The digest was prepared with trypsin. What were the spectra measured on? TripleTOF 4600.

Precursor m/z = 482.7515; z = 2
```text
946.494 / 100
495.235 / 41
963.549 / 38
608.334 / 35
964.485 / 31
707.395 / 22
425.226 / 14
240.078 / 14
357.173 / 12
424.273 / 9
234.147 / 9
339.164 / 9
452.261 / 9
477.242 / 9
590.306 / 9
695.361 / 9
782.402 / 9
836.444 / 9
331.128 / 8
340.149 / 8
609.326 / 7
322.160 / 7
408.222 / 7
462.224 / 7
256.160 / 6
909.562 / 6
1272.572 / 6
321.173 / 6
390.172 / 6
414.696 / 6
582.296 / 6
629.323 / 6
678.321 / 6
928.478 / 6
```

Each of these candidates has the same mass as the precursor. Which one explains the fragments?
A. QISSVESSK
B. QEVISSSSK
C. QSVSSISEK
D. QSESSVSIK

Option B: QEVISSSSK. b and y ions matched to peaks: 3 for A, 7 for B, 1 for C and 1 for D.

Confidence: confident
Fragment ions: y2 234.147, y3 321.173, y5 495.235, y6 608.334, y7 707.395, y8 836.444, b3 357.173, y6-H2O 590.306, b3-H2O 339.164, b3-NH3 340.149